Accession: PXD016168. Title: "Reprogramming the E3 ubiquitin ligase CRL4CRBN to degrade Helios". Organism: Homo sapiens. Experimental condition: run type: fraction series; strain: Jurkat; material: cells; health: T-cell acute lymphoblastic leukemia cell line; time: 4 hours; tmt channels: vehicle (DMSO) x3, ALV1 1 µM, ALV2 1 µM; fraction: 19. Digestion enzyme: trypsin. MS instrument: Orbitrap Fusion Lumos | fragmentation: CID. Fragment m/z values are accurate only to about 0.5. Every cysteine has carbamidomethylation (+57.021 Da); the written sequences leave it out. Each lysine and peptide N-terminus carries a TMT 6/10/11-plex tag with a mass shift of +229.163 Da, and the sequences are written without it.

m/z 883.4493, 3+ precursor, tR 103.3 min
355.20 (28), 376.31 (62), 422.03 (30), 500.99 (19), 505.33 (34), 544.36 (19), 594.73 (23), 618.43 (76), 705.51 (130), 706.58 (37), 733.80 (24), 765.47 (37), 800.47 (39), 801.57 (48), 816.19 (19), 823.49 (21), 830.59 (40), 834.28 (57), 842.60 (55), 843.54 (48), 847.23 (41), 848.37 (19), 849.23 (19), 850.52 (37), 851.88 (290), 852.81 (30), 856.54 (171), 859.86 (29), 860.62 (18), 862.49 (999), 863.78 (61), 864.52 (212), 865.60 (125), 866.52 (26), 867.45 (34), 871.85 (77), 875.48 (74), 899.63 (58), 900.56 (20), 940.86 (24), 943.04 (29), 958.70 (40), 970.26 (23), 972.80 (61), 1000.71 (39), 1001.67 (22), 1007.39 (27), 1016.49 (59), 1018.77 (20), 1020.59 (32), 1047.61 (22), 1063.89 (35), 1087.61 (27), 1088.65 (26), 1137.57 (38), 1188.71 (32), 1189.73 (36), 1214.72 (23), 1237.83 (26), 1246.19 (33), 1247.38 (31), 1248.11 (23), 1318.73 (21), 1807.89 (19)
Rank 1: CM[+15.9949]VEVPQELETSTGHSLEK
Confidence in the match: 99%
Next best: none
Monoisotopic mass: 2647.3239 Da
Precursor error: +0.8 ppm
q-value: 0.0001
Observed mass: 2647.326 Da
Order not shown by the fragments: C1-E4, P6-E10, S16-L17
Explained peaks:
* 376.31 = y_1
* 505.33 = y_2
* 705.51 = y_4
* 842.60 = y_5
* 422.03 = y_5^2+
* 899.63 = y_6
* 1000.71 = y_7
* 1087.61 = y_8
* 1188.71 = y_9
* 765.47 = b_4
* 864.52 = b_5
* 875.48 = b_13^2+
* 1047.61 = y_17-H2O^2+
* 706.58 = y_4 M+1
* 865.60 = b_5 M+1
* 900.56 = y_6 M+1
* 1001.67 = y_7 M+1